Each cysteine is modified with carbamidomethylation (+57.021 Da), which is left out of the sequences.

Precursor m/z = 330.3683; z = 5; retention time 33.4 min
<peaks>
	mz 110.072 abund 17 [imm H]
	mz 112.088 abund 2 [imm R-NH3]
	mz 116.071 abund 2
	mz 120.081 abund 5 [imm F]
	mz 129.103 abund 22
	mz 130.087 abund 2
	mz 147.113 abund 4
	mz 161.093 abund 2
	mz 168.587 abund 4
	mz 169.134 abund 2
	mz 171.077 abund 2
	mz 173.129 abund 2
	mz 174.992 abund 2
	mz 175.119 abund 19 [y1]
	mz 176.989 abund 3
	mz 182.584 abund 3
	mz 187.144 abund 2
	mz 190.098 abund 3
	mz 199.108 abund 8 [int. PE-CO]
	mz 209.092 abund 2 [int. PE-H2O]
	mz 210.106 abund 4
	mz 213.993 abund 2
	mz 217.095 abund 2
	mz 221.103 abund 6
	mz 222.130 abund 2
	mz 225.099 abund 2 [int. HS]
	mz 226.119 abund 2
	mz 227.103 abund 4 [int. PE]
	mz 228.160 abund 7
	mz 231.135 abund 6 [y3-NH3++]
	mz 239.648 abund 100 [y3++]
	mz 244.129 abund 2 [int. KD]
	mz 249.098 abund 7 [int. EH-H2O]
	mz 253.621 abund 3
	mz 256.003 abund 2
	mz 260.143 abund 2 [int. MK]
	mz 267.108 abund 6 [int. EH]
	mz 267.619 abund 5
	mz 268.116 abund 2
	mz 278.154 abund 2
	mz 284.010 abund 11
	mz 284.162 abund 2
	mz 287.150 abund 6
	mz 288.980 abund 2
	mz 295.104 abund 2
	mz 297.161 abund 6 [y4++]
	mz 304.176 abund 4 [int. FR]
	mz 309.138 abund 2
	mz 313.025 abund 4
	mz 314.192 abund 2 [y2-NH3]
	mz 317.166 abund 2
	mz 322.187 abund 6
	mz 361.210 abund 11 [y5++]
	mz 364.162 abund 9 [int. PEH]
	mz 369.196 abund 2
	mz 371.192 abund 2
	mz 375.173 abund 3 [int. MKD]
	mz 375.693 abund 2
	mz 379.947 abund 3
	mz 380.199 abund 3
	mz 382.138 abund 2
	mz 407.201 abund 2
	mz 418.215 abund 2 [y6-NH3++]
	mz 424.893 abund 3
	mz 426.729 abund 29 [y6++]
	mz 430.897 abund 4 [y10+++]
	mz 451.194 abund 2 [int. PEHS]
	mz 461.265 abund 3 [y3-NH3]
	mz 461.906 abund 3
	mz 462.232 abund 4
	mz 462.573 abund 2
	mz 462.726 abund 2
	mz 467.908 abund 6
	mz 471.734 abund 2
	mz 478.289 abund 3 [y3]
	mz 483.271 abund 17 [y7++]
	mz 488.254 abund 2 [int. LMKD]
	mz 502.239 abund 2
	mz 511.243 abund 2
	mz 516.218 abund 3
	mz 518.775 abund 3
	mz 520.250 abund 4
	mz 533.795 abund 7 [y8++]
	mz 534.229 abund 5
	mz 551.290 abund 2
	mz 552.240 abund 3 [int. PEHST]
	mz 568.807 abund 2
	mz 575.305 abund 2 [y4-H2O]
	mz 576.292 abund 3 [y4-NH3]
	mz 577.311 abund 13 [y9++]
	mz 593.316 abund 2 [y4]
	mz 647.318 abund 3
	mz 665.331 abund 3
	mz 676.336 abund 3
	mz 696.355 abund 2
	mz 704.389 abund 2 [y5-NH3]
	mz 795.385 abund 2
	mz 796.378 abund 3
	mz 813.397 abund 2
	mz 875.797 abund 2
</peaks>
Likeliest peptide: MPEHSTLMKDFRR
Est. probability: 0.99
Modifications: none
Formula: C70H114N22O20S2
Monoisotopic mass: 1646.8021 Da
Share of listed intensity explained: 60%
Cleavages seen: 9 of 12
Taxon: Homo sapiens
Measured neutral mass: 1646.805 Da
Order not shown by the fragments: M1-E3, F11-R12

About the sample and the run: The analysed material came from Homo sapiens. Digestion was done with trypsin. Fragment ions were generated by HCD.